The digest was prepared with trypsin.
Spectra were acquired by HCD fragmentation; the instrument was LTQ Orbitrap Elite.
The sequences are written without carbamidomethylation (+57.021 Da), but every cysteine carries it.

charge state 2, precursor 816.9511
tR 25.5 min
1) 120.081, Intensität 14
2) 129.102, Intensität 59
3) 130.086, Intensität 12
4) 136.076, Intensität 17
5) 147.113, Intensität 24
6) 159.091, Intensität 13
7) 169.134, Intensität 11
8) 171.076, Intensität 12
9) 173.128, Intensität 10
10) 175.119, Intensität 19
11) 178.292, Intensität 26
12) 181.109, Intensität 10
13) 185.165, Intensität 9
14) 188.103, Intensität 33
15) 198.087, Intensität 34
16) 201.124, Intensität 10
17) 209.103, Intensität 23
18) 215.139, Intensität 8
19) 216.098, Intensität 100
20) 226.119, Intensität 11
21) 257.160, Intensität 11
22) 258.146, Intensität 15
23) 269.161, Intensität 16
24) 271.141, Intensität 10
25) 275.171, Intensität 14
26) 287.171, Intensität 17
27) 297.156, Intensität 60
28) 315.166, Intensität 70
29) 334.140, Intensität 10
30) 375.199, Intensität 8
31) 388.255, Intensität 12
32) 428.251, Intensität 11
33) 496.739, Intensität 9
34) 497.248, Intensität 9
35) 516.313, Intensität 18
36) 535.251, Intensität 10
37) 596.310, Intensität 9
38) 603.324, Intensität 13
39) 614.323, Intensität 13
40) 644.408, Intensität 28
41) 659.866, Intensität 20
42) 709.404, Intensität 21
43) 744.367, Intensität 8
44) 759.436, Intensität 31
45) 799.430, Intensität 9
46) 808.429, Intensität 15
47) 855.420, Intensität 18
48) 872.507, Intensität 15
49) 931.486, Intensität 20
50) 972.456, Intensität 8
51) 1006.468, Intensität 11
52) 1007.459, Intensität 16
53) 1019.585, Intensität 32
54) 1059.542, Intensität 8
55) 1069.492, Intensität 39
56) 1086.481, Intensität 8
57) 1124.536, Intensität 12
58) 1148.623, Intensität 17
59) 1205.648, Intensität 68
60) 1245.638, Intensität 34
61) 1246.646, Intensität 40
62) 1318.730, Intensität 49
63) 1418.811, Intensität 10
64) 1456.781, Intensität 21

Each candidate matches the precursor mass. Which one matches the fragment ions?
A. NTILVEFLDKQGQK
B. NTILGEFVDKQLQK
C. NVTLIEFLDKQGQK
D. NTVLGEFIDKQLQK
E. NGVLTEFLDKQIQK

Final answer: D, NTVLGEFIDKQLQK. b and y ions with a match: 4 for A, 9 for B, 8 for C, 19 for D and 12 for E.

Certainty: almost certain
Peak assignments: 147.113 -> y1, 275.171 -> y2, 388.255 -> y3, 516.313 -> y4, 644.408 -> y5, 759.436 -> y6, 872.507 -> y7, 1019.585 -> y8, 1148.623 -> y9, 1205.648 -> y10, 603.324 -> y10^2, 1318.730 -> y11, 659.866 -> y11^2, 709.404 -> y12^2, 216.098 -> b2, 315.166 -> b3, 428.251 -> b4, 614.323 -> b6, 1245.638 -> b11, 129.102 -> y1-H2O, 130.086 -> y1-NH3, 257.160 -> y2-H2O, 258.146 -> y2-NH3, 198.087 -> b2-H2O, 297.156 -> b3-H2O, 596.310 -> b6-H2O, 744.367 -> b7-NH3, 972.456 -> b9-NH3, 188.103 -> a2, 287.171 -> a3, 808.429 -> parent-NH3^2, 173.128 -> int(TV-CO), 201.124 -> int(TV), 334.140 -> int(GEF), 120.081 -> immonium F, 1246.646 -> b11 13C